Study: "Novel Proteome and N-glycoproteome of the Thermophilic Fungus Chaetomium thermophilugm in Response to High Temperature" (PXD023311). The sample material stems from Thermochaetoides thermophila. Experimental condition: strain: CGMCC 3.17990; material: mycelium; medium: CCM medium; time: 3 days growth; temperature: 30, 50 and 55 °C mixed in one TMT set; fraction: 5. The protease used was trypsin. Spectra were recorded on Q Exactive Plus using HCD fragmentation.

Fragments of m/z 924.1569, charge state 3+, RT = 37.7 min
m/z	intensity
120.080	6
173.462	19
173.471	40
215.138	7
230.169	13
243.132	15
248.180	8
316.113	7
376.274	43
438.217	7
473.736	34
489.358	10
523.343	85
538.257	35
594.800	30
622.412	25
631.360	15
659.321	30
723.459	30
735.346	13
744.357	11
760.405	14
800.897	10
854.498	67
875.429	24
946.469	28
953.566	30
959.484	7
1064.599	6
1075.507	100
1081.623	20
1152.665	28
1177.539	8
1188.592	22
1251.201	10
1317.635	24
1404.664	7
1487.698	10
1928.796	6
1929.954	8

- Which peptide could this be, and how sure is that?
  [TMT6plex]-SGTGVEDAELESTLAQVMTVFK[TMT6plex] [99%]

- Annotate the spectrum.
  376.274 y1
523.343 y2
622.412 y3
723.459 y4
854.498 y5
953.566 y6
1081.623 y7
1152.665 y8
631.360 b5
760.405 b6
875.429 b7
946.469 b8
1075.507 b9
1188.592 b10
1317.635 b11
1404.664 b12
1064.599 y7-17
1487.698 b13-18
215.138 internal TL
243.132 internal EL
316.113 internal EDA
120.080 Imm-F
230.169 cleaved tag